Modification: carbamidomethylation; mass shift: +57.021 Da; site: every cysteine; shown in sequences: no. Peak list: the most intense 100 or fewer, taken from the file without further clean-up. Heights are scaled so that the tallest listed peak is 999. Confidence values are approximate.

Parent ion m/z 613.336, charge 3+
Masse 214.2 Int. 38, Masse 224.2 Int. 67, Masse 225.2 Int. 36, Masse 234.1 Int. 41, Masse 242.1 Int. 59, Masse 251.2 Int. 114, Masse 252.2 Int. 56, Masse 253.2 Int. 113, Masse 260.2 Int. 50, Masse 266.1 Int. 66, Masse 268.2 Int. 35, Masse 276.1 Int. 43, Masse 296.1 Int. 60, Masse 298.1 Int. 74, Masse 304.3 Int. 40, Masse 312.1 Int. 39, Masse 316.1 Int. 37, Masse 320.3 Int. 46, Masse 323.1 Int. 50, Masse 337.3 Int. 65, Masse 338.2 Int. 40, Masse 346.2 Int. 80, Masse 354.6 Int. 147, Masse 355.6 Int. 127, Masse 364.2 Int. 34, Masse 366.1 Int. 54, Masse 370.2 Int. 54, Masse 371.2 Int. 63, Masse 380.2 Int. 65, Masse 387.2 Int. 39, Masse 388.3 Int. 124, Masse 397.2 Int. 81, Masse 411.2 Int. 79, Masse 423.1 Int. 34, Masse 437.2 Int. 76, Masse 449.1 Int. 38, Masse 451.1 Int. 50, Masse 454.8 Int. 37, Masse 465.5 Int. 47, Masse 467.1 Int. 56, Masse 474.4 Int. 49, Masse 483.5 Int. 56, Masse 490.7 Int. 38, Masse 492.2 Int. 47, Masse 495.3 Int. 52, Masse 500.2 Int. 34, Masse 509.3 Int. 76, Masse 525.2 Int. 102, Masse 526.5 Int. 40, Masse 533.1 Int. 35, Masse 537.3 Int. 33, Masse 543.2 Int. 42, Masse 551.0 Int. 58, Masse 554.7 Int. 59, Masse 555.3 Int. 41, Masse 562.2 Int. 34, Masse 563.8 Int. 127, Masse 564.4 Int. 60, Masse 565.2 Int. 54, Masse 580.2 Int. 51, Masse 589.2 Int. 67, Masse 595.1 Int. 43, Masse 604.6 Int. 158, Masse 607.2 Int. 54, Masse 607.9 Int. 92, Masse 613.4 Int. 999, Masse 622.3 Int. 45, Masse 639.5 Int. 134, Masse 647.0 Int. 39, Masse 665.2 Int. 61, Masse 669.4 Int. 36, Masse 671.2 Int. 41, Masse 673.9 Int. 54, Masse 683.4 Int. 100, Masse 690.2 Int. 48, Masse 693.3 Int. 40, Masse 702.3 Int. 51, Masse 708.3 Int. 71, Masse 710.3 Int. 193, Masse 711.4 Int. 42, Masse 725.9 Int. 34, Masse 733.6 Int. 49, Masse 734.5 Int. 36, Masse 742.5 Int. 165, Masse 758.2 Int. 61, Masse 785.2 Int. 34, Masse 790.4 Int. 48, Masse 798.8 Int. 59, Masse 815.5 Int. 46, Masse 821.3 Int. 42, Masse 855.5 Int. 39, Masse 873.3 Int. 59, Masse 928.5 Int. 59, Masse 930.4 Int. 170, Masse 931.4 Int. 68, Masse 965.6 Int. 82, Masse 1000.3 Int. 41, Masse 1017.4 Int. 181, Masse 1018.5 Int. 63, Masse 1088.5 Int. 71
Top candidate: KIIHDTLSGYANHQIK (almost certain, 99%)
Modifications: none | Molecular formula: C82H132N24O24 | Share of listed intensity explained: 29% | Backbone bonds with an ion: 13 of 15 | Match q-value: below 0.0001 | From protein: RNA-binding protein KhpB (khpB, Q01620) | Organism: Bacillus subtilis | Observed mass: 1836.986 Da | Residues the ladder does not order: K1-I2, I15-K16
Fragment ions: 260.2 y2 +IK; 388.3 y3 +Q; 525.2 y4 +H; 639.5 y5 +N; 320.3 y5²⁺; 710.3 y6 +A; 873.3 y7 +Y; 930.4 y8 +G; 1017.4 y9 +S; 509.3 y9²⁺; 673.9 y12²⁺ +DTL; 742.5 y13²⁺ +H; 798.8 y14²⁺ +I; 242.1 b2 +KI; 492.2 b4 +IH; 304.3 b5²⁺ +D; 708.3 b6 +T; 821.3 b7 +L; 454.8 b8²⁺ +S; 965.6 b9 +G; 483.5 b9²⁺; 725.9 b13²⁺; 370.2 y3-H2O; 214.2 a2; 711.4 y6 M+1; 931.4 y8 M+1; 1018.5 y9 M+1

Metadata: The sample under study is from Bacillus subtilis subsp. subtilis NCIB 3610 = ATCC 6051 = DSM 10. Sample conditions: strain: NCIB 3610; material: pellicle biofilm cells; time: 28 h. Protease for the digest: trypsin. The spectra were recorded with HCD fragmentation. Fragments were measured at unit resolution, so match them within 0.5 m/z.